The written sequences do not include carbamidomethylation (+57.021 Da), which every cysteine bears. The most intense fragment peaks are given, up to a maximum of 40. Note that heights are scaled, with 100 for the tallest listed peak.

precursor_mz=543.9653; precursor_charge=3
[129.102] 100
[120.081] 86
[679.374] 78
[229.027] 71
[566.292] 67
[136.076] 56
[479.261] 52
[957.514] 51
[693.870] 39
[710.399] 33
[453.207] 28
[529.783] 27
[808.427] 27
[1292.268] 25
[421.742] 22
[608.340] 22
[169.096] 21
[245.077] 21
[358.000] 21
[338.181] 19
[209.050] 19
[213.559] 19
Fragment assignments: 129.102 = b2^2, 679.374 = y5, 566.292 = y4, 136.076 = imm. Y, 453.207 = y3, 808.427 = y6, 608.340 = b5, 338.181 = y2
Suggested sequence: KKTSYLTELIDRY (0.99)
Chemical formula: C74H120N18O23
Mass error: -2.0 ppm
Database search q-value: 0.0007
Organism: Homo sapiens

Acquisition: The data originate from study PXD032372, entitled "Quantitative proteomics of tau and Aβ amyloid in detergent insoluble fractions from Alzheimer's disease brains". The material is from Homo sapiens. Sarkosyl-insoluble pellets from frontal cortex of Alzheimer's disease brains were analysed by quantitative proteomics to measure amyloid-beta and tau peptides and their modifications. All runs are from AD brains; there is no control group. The sample: material: frontal cortex; clinical group: Alzheimer's disease. The digestion used Lys-N. Which instrument and fragmentation? Orbitrap Eclipse and HCD.